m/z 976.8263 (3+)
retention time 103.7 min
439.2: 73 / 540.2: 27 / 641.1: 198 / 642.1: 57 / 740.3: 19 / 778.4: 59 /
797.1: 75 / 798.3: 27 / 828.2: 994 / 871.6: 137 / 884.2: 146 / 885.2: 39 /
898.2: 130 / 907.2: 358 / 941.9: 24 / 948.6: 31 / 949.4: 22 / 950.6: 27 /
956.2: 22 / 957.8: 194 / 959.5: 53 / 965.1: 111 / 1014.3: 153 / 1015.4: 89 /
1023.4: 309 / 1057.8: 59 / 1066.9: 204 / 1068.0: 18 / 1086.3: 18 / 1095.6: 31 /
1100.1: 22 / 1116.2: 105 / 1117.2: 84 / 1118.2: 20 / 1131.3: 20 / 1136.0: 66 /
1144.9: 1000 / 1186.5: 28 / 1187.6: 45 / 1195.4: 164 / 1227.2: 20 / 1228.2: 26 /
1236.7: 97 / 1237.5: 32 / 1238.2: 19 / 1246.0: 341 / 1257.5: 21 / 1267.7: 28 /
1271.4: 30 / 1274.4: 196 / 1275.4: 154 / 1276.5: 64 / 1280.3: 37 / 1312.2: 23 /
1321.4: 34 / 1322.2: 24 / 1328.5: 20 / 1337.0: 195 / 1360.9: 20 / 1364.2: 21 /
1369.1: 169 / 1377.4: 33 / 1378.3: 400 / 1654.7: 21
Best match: [TMT6plex]-LTTPTYGDLNHLVSATMSGVTTC[Trioxidation]LR (0.85)
Mods: a TMT 6/10/11-plex tag on the N-terminus and trioxidation on C23
Error: -0.0 ppm
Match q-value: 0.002
Precursor neutral mass: 2927.457 Da
Fragment ions: 1144.9 is b20++; 828.2 is b13++; 907.2 is b15++; 1246.0 is b22++; 1023.4 is b17++; 1066.9 is b18++; 641.1 is y5; 1274.4 is y12; 957.8 is b16++; 1369.1 is b24-NH3++ or b24-H2O++; 1195.4 is b21++; 1275.4 is y12 isotope; 1014.3 is b17-H2O++ or b17-NH3++; 884.2 is y8; 871.6 is b14++; 898.2 is b15-H2O++ or b15-NH3++; 1116.2 is y10; 1236.7 is b22-H2O++; 1117.2 is y10 isotope; 797.1 is y7; 439.2 is y3; 778.4 is b12++; 885.2 is y8 isotope; 1377.4 is b24++; 540.2 is y4; 1654.7 is b13; 1257.5 is y12-NH3; 740.3 is y6

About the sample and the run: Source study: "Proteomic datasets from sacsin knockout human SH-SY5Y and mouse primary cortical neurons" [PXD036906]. The sample analysed here came from Mus musculus. Protease used: trypsin. Fragmented by CID. Expect fragment mass errors of up to 0.5 m/z.